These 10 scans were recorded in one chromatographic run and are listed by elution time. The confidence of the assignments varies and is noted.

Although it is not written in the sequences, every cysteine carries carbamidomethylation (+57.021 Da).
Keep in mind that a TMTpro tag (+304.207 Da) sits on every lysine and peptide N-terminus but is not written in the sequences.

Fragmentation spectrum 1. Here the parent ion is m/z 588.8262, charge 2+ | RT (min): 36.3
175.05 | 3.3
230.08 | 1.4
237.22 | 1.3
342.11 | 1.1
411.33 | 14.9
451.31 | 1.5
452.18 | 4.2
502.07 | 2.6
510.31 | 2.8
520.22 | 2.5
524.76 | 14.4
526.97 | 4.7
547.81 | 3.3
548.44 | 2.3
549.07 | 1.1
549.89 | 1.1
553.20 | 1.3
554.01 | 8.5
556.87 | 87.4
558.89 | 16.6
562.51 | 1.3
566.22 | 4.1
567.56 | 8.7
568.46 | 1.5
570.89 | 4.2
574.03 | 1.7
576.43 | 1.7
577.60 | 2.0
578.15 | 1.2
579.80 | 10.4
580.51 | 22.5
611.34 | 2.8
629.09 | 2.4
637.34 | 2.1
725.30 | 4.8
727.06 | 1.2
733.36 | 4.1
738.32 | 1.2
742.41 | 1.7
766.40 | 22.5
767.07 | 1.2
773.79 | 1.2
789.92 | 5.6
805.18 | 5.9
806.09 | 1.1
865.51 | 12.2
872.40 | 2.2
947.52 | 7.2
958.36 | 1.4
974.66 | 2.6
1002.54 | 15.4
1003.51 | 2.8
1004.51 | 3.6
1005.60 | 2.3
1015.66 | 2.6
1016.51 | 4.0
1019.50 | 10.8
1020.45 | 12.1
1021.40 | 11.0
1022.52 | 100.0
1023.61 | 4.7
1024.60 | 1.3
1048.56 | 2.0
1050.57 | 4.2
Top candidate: FNAEVHR
How sure: 98%
Formula: C46[13C]7H82N14[15N]2O14; Precursor error: +0.6 ppm; Share of listed intensity explained: 21%; From protein: Large ribosomal subunit protein uL18 (Rpl5, P47962); Peptide ends: one end was not made by the enzyme
Fragment ions:
* 766.40 = b(4)
* 1002.54 = b(6)
* 411.33 = y(3)
* 865.51 = b(5)
* 579.80 = prec-H2O++
* 725.30 = y(6)
* 452.18 = b(1)
* 566.22 = b(2)
* 175.05 = y(1)
* 1003.51 = b(6) isotope
* 611.34 = y(5)
* 548.44 = b(2)-H2O
* 637.34 = b(3)

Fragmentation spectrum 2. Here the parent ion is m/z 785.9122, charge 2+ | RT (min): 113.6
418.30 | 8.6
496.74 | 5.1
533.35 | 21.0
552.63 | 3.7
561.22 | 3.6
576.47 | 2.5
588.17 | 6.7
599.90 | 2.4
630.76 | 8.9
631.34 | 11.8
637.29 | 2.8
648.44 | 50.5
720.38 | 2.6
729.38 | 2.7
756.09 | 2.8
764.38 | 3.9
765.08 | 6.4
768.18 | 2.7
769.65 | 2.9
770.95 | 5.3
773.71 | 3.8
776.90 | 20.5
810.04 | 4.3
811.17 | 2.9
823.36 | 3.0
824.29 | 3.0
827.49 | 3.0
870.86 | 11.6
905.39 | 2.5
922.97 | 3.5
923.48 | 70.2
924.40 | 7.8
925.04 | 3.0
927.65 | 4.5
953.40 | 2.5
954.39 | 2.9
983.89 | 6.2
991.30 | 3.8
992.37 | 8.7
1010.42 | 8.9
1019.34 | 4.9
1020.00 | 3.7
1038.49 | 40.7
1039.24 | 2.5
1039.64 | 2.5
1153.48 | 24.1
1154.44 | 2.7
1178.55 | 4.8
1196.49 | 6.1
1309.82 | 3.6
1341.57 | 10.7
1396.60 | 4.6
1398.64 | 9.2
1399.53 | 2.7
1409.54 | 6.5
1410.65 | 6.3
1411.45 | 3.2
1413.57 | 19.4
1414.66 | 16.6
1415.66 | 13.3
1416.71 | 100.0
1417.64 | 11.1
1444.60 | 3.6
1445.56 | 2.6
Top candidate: LDDFQSWLSR
How sure: 99%
Formula: C65[13C]7H108N16[15N]2O21; Precursor error: -0.9 ppm; Share of listed intensity explained: 47%; From protein: Spectrin beta chain, non-erythrocytic 1 (Sptbn1, Q62261); Peptide ends: one end was not made by the enzyme
Fragment ions:
* 923.48 = y(7)
* 648.44 = y(5) or b(3)
* 1038.49 = y(8)
* 1153.48 = y(9)
* 533.35 = b(2)
* 776.90 = prec-H2O++
* 631.34 = y(5)-NH3 or b(3)-NH3
* 1010.42 = b(6)
* 992.37 = b(6)-H2O
* 418.30 = b(1)
* 924.40 = y(7) isotope
* 1196.49 = b(7)
* 1178.55 = b(7)-H2O
* 1396.60 = b(9)
* 561.22 = y(4)
* 1309.82 = b(8)
* 1154.44 = y(9) isotope

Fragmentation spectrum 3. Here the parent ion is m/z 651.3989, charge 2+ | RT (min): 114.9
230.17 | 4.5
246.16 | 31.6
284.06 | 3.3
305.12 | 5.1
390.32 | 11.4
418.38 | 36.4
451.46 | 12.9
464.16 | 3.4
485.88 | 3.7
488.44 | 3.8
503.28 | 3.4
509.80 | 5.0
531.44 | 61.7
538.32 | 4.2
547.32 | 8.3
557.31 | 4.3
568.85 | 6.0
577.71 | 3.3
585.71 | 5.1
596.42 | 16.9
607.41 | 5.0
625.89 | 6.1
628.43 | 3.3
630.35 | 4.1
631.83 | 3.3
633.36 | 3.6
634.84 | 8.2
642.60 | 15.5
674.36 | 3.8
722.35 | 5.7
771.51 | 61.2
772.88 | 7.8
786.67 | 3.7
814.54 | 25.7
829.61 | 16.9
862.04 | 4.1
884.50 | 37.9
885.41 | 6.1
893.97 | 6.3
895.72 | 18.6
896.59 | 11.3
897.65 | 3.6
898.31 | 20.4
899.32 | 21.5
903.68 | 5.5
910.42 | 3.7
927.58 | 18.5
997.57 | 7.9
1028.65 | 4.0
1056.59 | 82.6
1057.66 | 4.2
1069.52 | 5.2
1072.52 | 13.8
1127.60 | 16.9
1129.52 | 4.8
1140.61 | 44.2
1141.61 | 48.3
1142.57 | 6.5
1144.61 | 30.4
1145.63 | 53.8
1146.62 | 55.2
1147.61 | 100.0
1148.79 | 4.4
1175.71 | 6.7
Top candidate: LLPWLEAR
How sure: 99%
Formula: C56[13C]7H101N13[15N]2O14; Precursor error: +0.3 ppm; Share of listed intensity explained: 41%; Peptide ends: one end was not made by the enzyme
Fragment ions:
* 1056.59 = b(6)
* 531.44 = b(2)
* 771.51 = y(6)
* 884.50 = y(7)
* 418.38 = b(1)
* 246.16 = y(2)
* 814.54 = b(4)
* 927.58 = b(5)
* 1127.60 = b(7)
* 642.60 = prec-H2O++
* 390.32 = a(1)
* 885.41 = y(7) isotope
* 1057.66 = b(6) isotope
* 1028.65 = a(6)
* 488.44 = y(4)
* 674.36 = y(5)
* 503.28 = a(2)
* 628.43 = b(3)

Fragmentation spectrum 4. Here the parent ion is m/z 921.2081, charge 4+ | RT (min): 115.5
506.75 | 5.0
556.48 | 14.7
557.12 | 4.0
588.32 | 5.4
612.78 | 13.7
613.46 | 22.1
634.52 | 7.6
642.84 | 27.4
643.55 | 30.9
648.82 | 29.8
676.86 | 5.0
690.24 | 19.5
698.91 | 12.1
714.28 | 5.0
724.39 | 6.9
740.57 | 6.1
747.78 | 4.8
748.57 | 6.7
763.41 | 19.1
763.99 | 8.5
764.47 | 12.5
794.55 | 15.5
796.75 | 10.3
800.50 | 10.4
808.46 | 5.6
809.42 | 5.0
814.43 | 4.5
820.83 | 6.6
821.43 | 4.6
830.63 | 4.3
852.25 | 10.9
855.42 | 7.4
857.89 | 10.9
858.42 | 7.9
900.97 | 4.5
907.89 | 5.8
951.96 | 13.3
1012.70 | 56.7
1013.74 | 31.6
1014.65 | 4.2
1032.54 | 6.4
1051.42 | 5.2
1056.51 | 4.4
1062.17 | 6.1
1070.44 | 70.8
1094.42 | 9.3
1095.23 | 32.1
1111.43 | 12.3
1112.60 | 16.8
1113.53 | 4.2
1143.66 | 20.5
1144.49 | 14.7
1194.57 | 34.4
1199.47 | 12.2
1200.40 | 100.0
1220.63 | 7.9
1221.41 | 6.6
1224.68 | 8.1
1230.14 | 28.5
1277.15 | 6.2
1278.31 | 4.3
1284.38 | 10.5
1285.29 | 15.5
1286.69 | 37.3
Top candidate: VCEDFGVIATFDPKPIPGNWNGAGCHTN
How sure: 90%
Formula: C151[13C]14H247N39[15N]4O48S2; Precursor error: +0.9 ppm; Share of listed intensity explained: 29%; From protein: Glutamine synthetase (Glul, P15105); Peptide ends: one end was not made by the enzyme
Fragment ions:
* 1070.44 = y(17)++
* 1012.70 = y(16)++
* 1194.57 = y(19)++
* 642.84 = y(12)++
* 1111.43 = b(7)
* 1199.47 = b(16)++
* 857.89 = y(21)+++
* 1284.38 = y(12)
* 796.75 = y(19)+++
* 1094.42 = b(14)++ or b(7)-NH3
* 1224.68 = b(8)
* 808.46 = b(4)
* 588.32 = y(5)
* 747.78 = y(14)++

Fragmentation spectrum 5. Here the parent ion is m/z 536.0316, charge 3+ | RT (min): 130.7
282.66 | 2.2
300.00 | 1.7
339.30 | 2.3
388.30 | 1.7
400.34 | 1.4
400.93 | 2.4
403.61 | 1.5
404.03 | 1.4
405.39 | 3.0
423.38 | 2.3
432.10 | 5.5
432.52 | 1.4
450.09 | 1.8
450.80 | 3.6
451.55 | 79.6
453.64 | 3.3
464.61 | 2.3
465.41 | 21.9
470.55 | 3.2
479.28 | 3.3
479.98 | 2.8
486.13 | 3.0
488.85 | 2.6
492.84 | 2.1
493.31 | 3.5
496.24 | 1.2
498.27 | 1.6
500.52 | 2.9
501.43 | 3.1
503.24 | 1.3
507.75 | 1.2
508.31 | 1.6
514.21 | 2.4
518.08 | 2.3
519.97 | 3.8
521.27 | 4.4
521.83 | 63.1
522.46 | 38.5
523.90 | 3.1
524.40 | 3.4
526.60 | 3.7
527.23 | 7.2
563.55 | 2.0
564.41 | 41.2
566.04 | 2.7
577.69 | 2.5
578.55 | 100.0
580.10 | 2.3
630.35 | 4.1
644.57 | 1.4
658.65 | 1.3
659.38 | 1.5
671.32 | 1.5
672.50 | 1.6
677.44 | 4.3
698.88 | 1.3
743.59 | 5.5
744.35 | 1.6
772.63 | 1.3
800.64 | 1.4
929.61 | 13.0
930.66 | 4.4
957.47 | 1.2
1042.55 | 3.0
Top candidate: VLIIGELLK
How sure: 99%
Formula: C64[13C]14H138N12[15N]4O18; Precursor error: +0.2 ppm; Share of listed intensity explained: 68%; Peptide ends: one end was not made by the enzyme
Fragment ions:
* 578.55 = b(8)++
* 451.55 = y(1)
* 521.83 = b(7)++
* 564.41 = y(2)
* 465.41 = b(6)++
* 929.61 = b(6)
* 743.59 = b(4)
* 930.66 = b(6) isotope
* 677.44 = y(3)
* 488.85 = y(6)++
* 400.93 = b(5)++
* 339.30 = y(3)++

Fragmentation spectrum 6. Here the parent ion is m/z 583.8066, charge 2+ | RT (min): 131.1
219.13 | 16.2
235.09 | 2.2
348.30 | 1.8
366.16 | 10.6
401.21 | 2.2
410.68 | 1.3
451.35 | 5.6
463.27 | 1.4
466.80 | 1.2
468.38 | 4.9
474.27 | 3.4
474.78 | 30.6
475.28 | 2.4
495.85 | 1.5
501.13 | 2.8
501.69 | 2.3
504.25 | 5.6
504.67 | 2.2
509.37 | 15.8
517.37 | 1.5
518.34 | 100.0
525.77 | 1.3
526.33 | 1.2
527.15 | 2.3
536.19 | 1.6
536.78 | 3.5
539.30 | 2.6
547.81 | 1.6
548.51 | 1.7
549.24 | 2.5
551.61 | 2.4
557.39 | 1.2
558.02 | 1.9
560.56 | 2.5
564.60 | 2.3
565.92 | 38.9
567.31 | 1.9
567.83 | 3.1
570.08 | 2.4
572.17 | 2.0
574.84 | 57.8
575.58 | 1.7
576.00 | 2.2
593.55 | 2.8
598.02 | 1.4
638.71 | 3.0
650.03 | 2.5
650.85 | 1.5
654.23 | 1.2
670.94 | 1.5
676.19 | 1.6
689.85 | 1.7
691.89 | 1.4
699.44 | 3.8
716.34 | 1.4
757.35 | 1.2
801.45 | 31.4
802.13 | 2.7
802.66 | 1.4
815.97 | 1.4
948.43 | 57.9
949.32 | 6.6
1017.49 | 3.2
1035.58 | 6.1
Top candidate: YEGFFSL
How sure: 99%
Formula: C51[13C]7H80N8[15N]2O15; Precursor error: +0.5 ppm; Share of listed intensity explained: 41%; From protein: Mitochondrial 2-oxoglutarate/malate carrier protein (Slc25a11, Q9CR62); Peptide ends: one end was not made by the enzyme
Fragment ions:
* 948.43 = b(5)
* 574.84 = prec-H2O++
* 801.45 = b(4)
* 219.13 = y(2)
* 366.16 = y(3)
* 949.32 = b(5) isotope
* 1035.58 = b(6)
* 468.38 = b(1)
* 699.44 = y(6)
* 1017.49 = b(6)-H2O

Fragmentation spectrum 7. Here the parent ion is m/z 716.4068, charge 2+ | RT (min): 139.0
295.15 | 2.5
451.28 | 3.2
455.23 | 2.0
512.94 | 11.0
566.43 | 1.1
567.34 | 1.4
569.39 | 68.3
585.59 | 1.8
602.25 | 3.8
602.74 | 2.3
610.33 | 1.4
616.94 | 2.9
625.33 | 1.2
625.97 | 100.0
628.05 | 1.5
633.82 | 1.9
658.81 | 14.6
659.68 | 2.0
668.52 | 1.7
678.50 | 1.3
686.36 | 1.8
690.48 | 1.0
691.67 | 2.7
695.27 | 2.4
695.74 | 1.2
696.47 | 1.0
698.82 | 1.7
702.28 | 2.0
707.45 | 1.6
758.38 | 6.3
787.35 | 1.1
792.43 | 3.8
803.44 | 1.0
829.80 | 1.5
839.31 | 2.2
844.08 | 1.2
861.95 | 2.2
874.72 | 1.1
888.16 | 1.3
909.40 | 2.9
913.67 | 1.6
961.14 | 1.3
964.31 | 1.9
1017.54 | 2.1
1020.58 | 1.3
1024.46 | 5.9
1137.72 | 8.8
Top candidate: VYTLQDLLY
How sure: 85%
Not ruled out: something else (prob. 15%)
Formula: C62[13C]7H107N11[15N]2O19; Precursor error: +0.6 ppm; Share of listed intensity explained: 7%; From protein: C-terminal-binding protein 2 (Ctbp2, P56546); Peptide ends: one end was not made by the enzyme
Fragment ions:
* 1137.72 = b(7)
* 1024.46 = b(6)
* 909.40 = b(5)
* 295.15 = y(2)

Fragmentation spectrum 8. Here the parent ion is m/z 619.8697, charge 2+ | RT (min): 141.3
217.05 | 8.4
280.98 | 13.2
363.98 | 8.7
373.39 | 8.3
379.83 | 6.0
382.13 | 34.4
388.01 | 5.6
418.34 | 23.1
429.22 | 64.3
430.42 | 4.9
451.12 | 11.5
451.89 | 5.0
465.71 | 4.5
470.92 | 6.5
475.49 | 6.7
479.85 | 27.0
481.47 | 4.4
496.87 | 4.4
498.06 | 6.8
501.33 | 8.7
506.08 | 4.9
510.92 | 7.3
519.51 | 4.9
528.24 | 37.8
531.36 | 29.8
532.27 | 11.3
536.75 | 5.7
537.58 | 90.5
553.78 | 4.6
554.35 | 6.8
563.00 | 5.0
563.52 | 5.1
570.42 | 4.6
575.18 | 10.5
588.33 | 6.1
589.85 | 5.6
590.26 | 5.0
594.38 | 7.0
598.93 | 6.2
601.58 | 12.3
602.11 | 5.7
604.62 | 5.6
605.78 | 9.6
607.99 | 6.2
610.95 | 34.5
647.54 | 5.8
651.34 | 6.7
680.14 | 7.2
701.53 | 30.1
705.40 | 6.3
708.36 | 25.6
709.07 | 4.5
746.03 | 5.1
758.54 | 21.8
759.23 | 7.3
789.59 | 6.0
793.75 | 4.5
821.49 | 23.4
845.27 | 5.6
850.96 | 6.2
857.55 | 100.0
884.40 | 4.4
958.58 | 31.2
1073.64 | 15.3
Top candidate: LLGLGVTDF
How sure: 99%
Formula: C52[13C]7H96N10[15N]2O16; Precursor error: +0.5 ppm; Share of listed intensity explained: 45%; From protein: Myosin-14 (Myh14, Q6URW6); Peptide ends: one end was not made by the enzyme
Fragment ions:
* 857.55 = b(6)
* 610.95 = prec-H2O++
* 382.13 = y(3)
* 958.58 = b(7)
* 701.53 = b(4)
* 531.36 = b(2)
* 708.36 = y(7)
* 821.49 = y(8)
* 418.34 = b(1)
* 758.54 = b(5)
* 1073.64 = b(8)
* 280.98 = y(2)
* 532.27 = b(2) isotope
* 651.34 = y(6)
* 588.33 = b(3)
* 570.42 = b(3)-H2O

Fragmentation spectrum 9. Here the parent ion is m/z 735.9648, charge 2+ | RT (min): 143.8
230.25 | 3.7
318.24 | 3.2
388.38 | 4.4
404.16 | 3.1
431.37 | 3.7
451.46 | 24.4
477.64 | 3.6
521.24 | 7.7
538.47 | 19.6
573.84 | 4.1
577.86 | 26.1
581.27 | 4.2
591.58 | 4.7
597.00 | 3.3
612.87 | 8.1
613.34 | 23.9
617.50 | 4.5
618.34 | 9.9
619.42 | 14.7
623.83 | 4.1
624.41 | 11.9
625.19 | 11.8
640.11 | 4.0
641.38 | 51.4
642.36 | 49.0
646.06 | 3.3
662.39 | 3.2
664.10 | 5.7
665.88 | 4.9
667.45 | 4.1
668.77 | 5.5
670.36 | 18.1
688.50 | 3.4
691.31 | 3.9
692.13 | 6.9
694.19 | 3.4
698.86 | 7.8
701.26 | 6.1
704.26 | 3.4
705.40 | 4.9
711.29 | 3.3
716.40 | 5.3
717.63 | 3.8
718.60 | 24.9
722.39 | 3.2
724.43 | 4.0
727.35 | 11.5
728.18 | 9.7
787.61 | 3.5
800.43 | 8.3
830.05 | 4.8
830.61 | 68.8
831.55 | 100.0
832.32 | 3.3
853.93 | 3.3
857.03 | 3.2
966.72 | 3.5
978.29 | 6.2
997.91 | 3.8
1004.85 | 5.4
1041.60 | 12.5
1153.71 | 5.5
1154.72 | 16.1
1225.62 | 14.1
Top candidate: TLVLVPLLANN
How sure: 55%
Not ruled out: something else (prob. 45%)
Fragment ions:
* 830.61 = b(5)
* 641.38 = y(6)
* 624.41 = y(6)-NH3
* 618.34 = b(3)
* 1153.71 = b(8)
* 431.37 = y(4)
* 722.39 = y(7)-H2O
* 318.24 = y(3)

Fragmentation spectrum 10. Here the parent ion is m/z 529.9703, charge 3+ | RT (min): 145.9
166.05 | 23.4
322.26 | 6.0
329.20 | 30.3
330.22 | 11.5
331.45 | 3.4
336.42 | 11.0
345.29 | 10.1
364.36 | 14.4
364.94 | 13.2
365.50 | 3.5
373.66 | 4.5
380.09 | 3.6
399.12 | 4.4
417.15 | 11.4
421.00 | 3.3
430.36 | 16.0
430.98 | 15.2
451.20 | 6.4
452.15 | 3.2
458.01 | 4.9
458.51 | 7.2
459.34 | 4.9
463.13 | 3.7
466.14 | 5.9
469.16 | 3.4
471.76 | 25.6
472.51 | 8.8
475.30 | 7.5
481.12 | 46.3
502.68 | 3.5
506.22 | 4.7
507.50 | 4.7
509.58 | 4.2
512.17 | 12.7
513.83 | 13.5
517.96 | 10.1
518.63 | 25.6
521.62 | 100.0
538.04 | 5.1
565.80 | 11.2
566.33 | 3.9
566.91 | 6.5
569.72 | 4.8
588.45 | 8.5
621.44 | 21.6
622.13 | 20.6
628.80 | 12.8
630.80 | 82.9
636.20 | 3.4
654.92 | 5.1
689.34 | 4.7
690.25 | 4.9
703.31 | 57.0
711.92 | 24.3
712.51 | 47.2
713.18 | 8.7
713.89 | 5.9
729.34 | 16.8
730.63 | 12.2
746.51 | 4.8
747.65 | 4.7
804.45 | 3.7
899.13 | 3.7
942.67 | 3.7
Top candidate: VALTGLTVAEYF
How sure: 90%
Formula: C69[13C]7H119N13[15N]2O21; Precursor error: +0.6 ppm; Share of listed intensity explained: 56%; From protein: ATP synthase F(1) complex catalytic subunit beta, mitochondrial (Atp5f1b, P56480); Peptide ends: one end was not made by the enzyme
Fragment ions:
* 521.62 = b(8)-H2O++
* 630.80 = b(10)++
* 703.31 = b(11)-H2O++
* 481.12 = b(7)++
* 329.20 = y(2)
* 471.76 = b(7)-H2O++
* 711.92 = b(11)++
* 166.05 = y(1)
* 621.44 = b(10)-H2O++
* 729.34 = y(6)
* 430.36 = b(6)++
* 565.80 = b(9)++
* 345.29 = b(4)++
* 588.45 = b(3)
* 475.30 = b(2)
* 746.51 = b(5)
* 689.34 = b(4)

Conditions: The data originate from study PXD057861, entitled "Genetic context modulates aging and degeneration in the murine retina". The sample comes from Mus musculus. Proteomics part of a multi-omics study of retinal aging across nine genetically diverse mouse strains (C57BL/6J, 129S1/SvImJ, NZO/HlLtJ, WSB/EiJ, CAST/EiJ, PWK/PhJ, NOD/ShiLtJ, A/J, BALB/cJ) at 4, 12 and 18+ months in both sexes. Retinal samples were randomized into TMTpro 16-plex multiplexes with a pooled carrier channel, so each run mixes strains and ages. The sample: material: retina; mixed conditions: nine mouse strains at 4, 12 and 18 months, both sexes, plus pooled carrier channel. Proteolysis: trypsin. Instrument: Orbitrap Eclipse, CID. Low-resolution MS/MS; allow 0.5 m/z on fragment masses.